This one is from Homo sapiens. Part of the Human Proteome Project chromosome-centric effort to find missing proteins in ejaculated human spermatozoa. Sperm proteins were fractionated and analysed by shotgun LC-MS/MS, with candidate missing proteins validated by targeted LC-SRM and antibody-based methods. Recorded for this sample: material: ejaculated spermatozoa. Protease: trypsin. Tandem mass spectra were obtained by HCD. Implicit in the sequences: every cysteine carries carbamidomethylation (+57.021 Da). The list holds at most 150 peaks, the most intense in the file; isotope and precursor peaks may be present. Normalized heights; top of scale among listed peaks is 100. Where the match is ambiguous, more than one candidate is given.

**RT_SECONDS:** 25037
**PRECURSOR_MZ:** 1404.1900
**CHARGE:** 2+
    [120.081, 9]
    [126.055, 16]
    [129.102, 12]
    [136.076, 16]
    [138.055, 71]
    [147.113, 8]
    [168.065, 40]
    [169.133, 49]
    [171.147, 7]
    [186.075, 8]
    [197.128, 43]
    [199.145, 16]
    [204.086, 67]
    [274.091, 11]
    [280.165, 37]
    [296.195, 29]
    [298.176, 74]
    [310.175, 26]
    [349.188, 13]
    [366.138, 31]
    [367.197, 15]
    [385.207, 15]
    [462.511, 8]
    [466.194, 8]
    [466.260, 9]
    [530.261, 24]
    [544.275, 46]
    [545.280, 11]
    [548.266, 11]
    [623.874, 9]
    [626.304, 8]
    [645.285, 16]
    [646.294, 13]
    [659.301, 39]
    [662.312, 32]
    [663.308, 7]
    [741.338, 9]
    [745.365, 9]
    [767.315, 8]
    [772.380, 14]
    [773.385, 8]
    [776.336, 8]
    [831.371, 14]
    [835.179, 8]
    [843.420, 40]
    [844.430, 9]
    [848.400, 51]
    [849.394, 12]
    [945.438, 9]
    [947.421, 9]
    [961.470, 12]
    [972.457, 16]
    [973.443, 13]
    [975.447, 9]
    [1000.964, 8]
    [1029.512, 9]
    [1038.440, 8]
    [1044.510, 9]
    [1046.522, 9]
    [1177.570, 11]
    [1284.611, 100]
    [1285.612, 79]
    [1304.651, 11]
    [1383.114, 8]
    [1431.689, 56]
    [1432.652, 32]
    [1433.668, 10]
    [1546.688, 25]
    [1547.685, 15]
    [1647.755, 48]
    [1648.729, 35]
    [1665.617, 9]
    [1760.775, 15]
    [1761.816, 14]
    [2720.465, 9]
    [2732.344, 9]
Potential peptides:
1) VVPVTSYNWLTDFPSQEALDSFYK isolated at M+1, probability 0.90
Mods: none
Molecular formula: C132H188N28O40
Explained intensity: 50%
Order taken from the database: V4-W9, P14-Q16, S21-F22
Peak labels:
* 120.08 = immonium F
* 129.10 = y1-H2O
* 136.08 = immonium Y
* 147.11 = y1
* 171.15 = a2
* 199.15 = b2
* 280.17 = PVT-H2O internal
* 296.20 = b3
* 298.18 = PVT internal
* 310.18 = y2
* 385.21 = PVTS internal
* 466.19 = TSYN internal
* 544.28 = y4
* 545.28 = y4 isotope
* 548.27 = PVTSY internal
* 659.30 = y5
* 662.31 = PVTSYN internal
* 772.38 = y6
* 773.39 = y6 isotope
* 843.42 = y7
* 844.43 = y7 isotope
* 972.46 = y8
* 1029.51 = b9-NH3
* 1046.52 = b9
* 1284.61 = y11
* 1285.61 = y11 isotope
* 1431.69 = y12
* 1546.69 = y13
* 1547.69 = y13 isotope
* 1647.76 = y14